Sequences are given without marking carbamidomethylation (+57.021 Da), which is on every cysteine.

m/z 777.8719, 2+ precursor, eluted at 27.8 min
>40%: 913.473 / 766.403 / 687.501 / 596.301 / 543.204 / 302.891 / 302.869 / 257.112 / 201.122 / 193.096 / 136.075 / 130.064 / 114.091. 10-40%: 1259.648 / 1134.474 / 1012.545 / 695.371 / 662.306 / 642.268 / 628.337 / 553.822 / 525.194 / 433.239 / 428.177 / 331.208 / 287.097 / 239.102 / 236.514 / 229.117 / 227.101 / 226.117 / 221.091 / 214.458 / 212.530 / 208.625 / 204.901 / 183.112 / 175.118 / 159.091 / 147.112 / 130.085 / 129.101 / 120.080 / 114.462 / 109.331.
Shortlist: {"[Acetyl]-VDGNDVFAVYNATK": "good"}
Mods: acetylation on the N-terminus | Elemental formula: C69H103N17O24 | Precursor error: -4.5 ppm | Cleavages seen: 9 of 13 | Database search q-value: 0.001 | Measured neutral mass: 1553.729 Da | Stretches of unproven order: V1-D2, G3-N4, N11-T13
Interpreted peaks: {"147.112": "y1", "433.239": "y4", "596.301": "y5", "695.371": "y6", "766.403": "y7", "913.473": "y8", "1012.545": "y9", "257.112": "b2", "428.177": "b4", "543.204": "b5", "642.268": "b6", "129.101": "y1-H2O", "130.085": "y1-NH3", "239.102": "b2-H2O", "525.194": "b5-H2O", "114.091": "a1", "229.117": "a2", "287.097": "DGN internal", "120.080": "Imm-F", "136.075": "Imm-Y"}

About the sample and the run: Taxon: Mus musculus. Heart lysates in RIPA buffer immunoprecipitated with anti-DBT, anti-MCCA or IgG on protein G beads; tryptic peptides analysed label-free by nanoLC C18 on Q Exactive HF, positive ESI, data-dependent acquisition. Sample conditions: genotype: wild type; treatment: anti-DBT antibody pull-down. The proteins had been digested by trypsin. Fragment ions were generated by HCD.